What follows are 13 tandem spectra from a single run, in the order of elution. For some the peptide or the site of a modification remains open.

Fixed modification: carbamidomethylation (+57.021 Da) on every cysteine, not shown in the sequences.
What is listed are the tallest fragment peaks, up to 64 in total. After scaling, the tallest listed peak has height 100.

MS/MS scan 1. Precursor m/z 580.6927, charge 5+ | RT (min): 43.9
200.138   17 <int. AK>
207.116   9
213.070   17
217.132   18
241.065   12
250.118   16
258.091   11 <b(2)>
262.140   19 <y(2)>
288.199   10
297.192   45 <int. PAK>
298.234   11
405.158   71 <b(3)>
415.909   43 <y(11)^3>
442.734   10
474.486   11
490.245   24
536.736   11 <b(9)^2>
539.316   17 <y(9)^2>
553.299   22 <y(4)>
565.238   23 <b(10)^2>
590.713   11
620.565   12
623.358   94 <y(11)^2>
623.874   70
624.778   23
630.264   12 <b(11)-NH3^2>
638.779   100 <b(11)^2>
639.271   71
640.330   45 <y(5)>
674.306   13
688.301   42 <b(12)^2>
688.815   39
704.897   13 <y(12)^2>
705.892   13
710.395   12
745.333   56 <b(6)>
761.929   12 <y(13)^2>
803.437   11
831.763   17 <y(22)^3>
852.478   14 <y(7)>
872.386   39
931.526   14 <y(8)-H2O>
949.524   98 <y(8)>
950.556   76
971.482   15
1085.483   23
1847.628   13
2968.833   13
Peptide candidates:
1) CPFPSRPDN[Deamidated]GFVNYPAKPVLSYKDK isolated at M+2 (0.90)
Chemical formula: C133H197N33O38S

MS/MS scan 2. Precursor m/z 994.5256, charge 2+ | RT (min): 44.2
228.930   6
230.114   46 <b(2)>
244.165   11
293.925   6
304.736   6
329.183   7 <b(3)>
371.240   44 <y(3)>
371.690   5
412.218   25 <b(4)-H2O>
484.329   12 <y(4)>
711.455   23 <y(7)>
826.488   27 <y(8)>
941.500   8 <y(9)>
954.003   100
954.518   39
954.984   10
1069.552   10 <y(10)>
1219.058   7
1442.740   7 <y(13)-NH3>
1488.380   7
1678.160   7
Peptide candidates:
1) TQVTVQYVQDN[Deamidated]GAVIPVR (0.90)
Chemical formula: C87H142N24O29
Error: -0.4 ppm
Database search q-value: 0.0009

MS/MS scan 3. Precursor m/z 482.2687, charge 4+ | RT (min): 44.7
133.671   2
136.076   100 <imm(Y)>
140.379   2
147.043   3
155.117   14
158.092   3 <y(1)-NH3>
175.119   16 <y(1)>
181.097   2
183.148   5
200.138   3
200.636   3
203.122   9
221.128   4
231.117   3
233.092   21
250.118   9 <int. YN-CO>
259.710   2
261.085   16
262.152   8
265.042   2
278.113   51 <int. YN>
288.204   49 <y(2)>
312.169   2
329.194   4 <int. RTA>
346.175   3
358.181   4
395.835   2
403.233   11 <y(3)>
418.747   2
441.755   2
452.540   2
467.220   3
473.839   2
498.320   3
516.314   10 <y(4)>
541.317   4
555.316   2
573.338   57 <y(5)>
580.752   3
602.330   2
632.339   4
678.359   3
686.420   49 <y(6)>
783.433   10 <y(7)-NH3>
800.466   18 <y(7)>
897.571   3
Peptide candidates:
1) QIMRTAMKYNLGLDLR isolated at M+3 (0.90)
Chemical formula: C83H143N25O23S2
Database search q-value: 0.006

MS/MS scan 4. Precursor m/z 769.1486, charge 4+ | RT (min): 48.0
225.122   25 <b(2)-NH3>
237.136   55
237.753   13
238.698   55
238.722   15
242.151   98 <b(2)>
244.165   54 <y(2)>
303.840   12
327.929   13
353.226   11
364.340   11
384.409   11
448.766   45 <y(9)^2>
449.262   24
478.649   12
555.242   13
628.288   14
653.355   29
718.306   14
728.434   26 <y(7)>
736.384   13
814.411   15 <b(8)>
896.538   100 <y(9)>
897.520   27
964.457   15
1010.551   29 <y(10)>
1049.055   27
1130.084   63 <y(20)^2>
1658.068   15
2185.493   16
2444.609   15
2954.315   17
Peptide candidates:
1) LQTEGDGIYTLNSEKQWVNPAAGDKLPK isolated at M+1 (0.55)
2) another sequence or form (0.45)

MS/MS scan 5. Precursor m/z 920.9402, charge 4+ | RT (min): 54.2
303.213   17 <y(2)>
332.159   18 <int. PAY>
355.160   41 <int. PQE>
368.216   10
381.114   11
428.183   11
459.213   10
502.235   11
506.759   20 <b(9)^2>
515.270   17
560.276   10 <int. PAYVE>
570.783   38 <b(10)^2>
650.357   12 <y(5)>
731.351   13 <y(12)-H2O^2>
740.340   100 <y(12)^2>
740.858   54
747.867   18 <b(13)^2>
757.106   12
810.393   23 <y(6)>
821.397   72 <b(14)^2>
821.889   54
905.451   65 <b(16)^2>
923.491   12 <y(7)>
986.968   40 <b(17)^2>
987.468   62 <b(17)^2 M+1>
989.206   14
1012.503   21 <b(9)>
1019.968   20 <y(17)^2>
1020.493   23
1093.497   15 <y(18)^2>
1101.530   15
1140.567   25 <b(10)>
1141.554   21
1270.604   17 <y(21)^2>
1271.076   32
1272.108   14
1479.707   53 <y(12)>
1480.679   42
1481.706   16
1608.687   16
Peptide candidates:
1) KLCMAALSHQPQEFPAYVEPTNDEICEAFRK isolated at M+1 (0.90)
Chemical formula: C161H247N43O50S3
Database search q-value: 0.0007

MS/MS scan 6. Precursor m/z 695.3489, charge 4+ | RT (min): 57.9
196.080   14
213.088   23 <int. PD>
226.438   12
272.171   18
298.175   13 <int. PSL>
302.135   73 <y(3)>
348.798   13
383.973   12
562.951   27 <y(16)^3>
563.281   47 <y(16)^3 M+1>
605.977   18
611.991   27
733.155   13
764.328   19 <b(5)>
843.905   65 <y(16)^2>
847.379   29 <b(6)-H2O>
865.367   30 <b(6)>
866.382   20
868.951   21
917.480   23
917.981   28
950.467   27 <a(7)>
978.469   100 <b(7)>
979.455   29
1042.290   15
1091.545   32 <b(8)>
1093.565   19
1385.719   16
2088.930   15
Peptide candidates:
1) REYWETLLPASGRPFCPSLSKPDA isolated at M+1 (0.60)
2) another sequence or form (0.40)

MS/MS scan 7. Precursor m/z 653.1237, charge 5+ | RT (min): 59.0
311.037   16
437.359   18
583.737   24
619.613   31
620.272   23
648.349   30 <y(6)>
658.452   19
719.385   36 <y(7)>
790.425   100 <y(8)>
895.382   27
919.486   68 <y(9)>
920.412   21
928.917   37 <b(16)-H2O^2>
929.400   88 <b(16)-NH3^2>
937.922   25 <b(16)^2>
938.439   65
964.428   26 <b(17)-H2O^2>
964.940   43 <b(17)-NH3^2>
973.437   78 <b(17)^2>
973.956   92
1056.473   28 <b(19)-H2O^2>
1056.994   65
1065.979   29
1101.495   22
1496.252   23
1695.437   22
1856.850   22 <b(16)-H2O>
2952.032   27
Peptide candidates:
1) KIHSMCPDCPHPVDLSAPSVLEAATESLAK isolated at M+1 (0.60)
2) another sequence or form (0.40)

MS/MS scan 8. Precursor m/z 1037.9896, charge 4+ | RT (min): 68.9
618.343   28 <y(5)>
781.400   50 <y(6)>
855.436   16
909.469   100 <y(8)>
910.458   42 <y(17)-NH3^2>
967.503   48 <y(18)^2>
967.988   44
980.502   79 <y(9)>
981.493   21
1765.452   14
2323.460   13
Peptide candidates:
1) AALAQATDCEVEQWNSDDPIPSKDLEQGVAGAYGLLCR isolated at M+1 (0.55)
2) another sequence or form (0.45)

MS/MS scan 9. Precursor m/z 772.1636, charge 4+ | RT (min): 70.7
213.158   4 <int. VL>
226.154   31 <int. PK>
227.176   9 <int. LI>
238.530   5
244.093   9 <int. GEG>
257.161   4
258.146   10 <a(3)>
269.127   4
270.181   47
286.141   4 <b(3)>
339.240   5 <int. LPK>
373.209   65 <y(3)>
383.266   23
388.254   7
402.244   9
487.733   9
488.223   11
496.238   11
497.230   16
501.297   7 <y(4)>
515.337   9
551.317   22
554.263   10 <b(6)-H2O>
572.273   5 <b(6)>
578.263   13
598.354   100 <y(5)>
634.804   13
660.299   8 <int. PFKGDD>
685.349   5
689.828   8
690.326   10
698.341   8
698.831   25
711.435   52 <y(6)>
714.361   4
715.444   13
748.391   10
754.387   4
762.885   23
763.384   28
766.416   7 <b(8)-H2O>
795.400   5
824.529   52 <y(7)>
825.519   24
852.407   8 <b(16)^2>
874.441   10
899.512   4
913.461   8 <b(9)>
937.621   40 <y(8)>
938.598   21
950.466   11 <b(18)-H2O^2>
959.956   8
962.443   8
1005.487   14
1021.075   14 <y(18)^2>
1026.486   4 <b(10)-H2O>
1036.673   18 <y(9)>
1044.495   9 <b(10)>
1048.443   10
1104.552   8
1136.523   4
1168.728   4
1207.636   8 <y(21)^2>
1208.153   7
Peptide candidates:
1) VGEGTQVLEMPFKGDDITMVLILPKPEK isolated at M+1 (0.90)
Chemical formula: C139H230N32O42S2
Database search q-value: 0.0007

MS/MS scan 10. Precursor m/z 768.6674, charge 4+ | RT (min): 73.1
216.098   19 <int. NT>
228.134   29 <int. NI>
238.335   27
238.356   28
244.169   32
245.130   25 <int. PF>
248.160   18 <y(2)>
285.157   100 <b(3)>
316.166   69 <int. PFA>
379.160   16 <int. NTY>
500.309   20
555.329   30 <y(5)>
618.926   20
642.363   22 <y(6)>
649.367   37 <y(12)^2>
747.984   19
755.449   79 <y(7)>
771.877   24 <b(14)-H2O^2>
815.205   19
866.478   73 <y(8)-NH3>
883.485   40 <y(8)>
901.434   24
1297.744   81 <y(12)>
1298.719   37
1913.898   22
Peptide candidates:
1) LGNINTYADDLQNKLVPFAVQLSGHLTK isolated at M+2 (0.85)
2) another sequence or form (0.15)
Chemical formula: C138H221N37O42
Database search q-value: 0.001

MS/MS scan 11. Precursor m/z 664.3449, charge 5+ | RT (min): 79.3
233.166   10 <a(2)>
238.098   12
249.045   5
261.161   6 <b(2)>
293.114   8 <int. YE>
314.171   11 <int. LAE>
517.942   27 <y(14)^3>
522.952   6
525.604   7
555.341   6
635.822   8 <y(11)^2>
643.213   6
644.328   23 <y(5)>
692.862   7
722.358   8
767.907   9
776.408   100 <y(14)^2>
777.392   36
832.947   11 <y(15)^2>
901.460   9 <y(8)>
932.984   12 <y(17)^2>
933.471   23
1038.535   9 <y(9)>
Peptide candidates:
1) LFALAESLGGYESLAELPAIMTHASVPEKDR isolated at M+2 (0.90)
Chemical formula: C148H235N37O47S
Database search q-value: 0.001

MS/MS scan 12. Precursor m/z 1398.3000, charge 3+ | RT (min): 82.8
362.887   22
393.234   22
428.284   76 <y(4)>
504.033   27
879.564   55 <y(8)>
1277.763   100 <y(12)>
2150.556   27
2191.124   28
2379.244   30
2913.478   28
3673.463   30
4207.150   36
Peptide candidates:
1) NSKFEECCYETTPMGIFMCSYFMPTAEPLQLPAIK isolated at M+2 (0.60)
2) another sequence or form (0.40)

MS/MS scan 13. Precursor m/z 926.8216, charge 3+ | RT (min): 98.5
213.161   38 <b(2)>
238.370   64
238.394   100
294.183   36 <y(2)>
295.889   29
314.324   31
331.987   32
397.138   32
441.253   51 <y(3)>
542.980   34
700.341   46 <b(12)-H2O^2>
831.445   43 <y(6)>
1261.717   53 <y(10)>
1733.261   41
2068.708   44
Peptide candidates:
1) IVDLM[Oxidation]KQLDEDTVFALVNYIFFK isolated at M+1 (0.60)
2) another sequence or form (0.40)

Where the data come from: Source organism: Rattus norvegicus. The study examines how the pesticide and mitochondrial complex I inhibitor tebufenpyrad affects liver cells using proteomics. Primary rat hepatocytes were exposed for 24 hours to tebufenpyrad or a DMSO solvent control in triplicate, and both cell lysates and culture media (secretome) were analysed. Experimental condition: treatment: vehicle (DMSO); dose: 0 µM (1% DMSO); time: 24 h. The sample was digested using trypsin. Data acquired on Q Exactive.